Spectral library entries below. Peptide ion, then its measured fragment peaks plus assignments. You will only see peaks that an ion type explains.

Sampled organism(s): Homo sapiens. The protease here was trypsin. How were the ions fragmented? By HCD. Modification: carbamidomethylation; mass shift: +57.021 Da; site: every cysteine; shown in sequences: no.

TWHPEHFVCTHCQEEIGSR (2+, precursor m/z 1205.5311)
110.072 <775> imm(H)
175.119 <127> y1
235.119 <124> int(HP)
319.172 <119> y3
346.151 <137> int(HPE-H2O)
364.162 <185> int(HPE)
407.183 <120> b3-H2O
425.193 <878> b3
432.256 <145> y4
511.229 <89> int(PEHF)
561.300 <135> y5
610.298 <45> int(PEHFV)
651.293 <55> b5
770.343 <34> b6-H2O
788.347 <112> b6
818.405 <31> y7
880.387 <181> y14 2+
935.411 <96> b7
944.904 <95> y15 2+
961.405 <28> y8-NH3
978.434 <128> y8
984.428 <116> y16-H2O 2+
993.434 <999> y16 2+
1034.486 <87> b8
1052.965 <192> y17-H2O 2+
1061.964 <341> y17 2+
1115.485 <167> y9
1196.526 <113> precursor-H2O 2+
1216.545 <198> y10
1376.567 <419> y11
1475.639 <292> y12
1622.703 <306> y13
1759.769 <243> y14
1888.804 <45> y15
1889.815 <86> y15 iso1
1968.831 <32> y16-NH3
1985.861 <628> y16
Conf.: secure

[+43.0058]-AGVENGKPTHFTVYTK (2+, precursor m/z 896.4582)
110.072 <309> imm(H)
129.102 <529> y1-H2O
130.086 <118> y1-NH3
136.075 <134> imm(Y)
147.113 <225> y1
157.097 <84> int(GV)
172.072 <212> b2
186.124 <98> int(GK)
230.151 <78> y2-H2O
243.146 <349> a3
248.160 <323> y2
271.140 <413> b3
300.167 <91> int(NGK)
400.183 <172> b4
411.225 <513> y3
510.300 <128> y4
571.247 <106> b6
584.282 <76> int(PTHFT)
611.344 <210> y5
632.809 <89> b12-H2O 2+
641.814 <76> b12 2+
683.348 <154> int(PTHFTV)
696.867 <113> y12 2+
758.410 <156> y6
761.382 <99> y13 2+
839.436 <160> y15 2+
887.446 <115> precursor-H2O 2+
887.942 <385> precursor-NH3 2+
1075.562 <91> y9-H2O
1093.567 <999> y9
1278.694 <127> y11
1392.718 <113> y12
1521.773 <93> y13
1522.771 <98> y13 iso1
Conf.: secure

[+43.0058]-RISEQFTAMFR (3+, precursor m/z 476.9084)
101.071 <114> imm(Q)
102.055 <91> imm(E)
104.053 <45> imm(M)
120.081 <999> imm(F)
145.097 <63> int(TA-CO)
155.082 <41> int(TA-H2O)
158.092 <67> y1-NH3
173.092 <55> int(TA)
175.119 <245> y1
200.115 <94> b1
201.124 <45> int(IS)
305.161 <120> y2-NH3
313.198 <78> b2
322.188 <156> y2
382.220 <54> b3-H2O
400.231 <132> b3
436.201 <51> y3-NH3
448.216 <49> int(QFTA)
453.228 <333> y3
501.280 <76> a4
512.248 <55> b4-NH3
524.265 <516> y4
529.273 <437> b4
625.313 <523> y5
629.336 <76> a5
640.306 <92> b5-NH3
657.332 <503> b5
754.371 <69> y6-H2O
772.380 <176> y6
776.406 <83> a6
787.370 <43> b6-NH3
804.401 <83> b6
Conf.: secure